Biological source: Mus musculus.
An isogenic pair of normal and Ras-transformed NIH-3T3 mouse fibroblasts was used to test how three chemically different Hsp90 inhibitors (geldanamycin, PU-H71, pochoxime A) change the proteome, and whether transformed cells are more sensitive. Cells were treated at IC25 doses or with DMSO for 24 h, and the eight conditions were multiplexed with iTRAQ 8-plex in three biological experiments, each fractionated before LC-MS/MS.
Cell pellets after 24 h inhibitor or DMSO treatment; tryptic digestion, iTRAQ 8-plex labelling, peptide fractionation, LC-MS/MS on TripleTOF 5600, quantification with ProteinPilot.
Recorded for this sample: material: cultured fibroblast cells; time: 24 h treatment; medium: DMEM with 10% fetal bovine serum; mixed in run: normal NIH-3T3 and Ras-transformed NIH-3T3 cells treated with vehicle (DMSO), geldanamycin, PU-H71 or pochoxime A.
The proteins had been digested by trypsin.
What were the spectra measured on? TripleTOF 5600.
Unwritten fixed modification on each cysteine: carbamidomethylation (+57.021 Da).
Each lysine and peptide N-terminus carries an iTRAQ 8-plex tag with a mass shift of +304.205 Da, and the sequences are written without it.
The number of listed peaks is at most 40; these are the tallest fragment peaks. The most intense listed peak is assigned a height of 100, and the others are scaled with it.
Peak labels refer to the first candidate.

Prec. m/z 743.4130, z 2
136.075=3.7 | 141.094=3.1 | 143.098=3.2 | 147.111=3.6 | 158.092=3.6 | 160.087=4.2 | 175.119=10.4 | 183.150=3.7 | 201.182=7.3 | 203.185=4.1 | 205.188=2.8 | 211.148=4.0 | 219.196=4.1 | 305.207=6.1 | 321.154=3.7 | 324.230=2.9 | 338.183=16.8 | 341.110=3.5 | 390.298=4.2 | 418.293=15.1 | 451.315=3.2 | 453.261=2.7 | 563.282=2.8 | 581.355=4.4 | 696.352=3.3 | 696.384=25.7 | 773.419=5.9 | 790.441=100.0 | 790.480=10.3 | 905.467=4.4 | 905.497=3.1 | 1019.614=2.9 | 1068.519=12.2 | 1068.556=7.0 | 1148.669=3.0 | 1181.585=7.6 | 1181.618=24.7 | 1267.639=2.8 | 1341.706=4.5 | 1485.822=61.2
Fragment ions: y(1) = 175.119, y(2) = 338.183, y(6) = 790.441, y(7) = 905.467, y(8) = 1068.519, b(1) = 418.293, b(2) = 581.355, b(3) = 696.384, b(6) = 1019.614, b(7) = 1148.669, y(1)-NH3 = 158.092, y(2)-NH3 = 321.154, y(4)-NH3 = 563.282, y(6)-NH3 = 773.419, a(1) = 390.298, p = 1485.822, immonium Y = 136.075
Possible identities:
1. LYDPLLEYR (confident, 99%)
Molecular formula: C63[13C]7H108N15[15N]O19
Monoisotopic mass: 1484.8182 Da
Cleavages seen: 6 of 8
Measured neutral mass: 1484.811 Da
Residues whose order the peaks leave open: P4-L6